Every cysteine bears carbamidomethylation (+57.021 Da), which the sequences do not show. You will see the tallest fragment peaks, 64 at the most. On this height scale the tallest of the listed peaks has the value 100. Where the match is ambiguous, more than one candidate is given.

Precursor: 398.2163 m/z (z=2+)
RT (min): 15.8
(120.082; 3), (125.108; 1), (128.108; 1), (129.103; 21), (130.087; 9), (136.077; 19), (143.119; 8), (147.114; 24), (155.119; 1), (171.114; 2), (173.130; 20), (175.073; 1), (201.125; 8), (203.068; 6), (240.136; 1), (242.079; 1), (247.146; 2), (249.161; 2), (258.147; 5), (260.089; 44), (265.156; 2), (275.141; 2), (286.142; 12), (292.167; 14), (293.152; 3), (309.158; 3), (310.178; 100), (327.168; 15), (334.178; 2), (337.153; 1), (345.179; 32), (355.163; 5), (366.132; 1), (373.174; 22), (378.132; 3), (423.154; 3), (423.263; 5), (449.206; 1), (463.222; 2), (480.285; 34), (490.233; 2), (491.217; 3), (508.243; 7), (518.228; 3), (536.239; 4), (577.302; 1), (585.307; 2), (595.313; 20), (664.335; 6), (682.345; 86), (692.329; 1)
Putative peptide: ISDGIYK - 99%
Calculated mass: 794.4174 Da
Precursor error: +0.8 ppm
Explained intensity: 88%
Cleavages seen: 6 of 6
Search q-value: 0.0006
Organism: Kuenenia stuttgartiensis
Observed mass: 794.418 Da
Residues the ladder does not order: none
Peak identities:
129.10 y_1-H2O
130.09 y_1-NH3
136.08 Y immonium
143.12 internal GI-CO
147.11 y_1
171.11 internal GI
173.13 a_2
175.07 internal SD-CO
201.13 b_2
203.07 internal SD
242.08 internal SDG-H2O
260.09 internal SDG
286.14 internal DGI
292.17 y_2-H2O
293.15 y_2-NH3
310.18 y_2
334.18 internal GIY
345.18 a_4
355.16 b_4-H2O
373.17 b_4
423.26 y_3
449.21 internal DGIY
480.29 y_4
577.30 y_5-H2O
595.31 y_5
664.34 y_6-H2O
682.35 y_6

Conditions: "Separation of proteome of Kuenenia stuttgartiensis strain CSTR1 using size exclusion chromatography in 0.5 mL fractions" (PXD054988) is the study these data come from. Sample: Candidatus Kuenenia stuttgartensis. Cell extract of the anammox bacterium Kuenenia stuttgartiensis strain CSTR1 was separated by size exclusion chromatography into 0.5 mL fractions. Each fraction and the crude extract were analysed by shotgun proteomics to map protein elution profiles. The sample: run type: fraction series; strain: CSTR1; material: cell extract; extract: size exclusion fraction F3 (0.5 mL); fraction: F3. The proteins were cleaved with trypsin. Note that the data were acquired on Orbitrap Fusion with HCD fragmentation.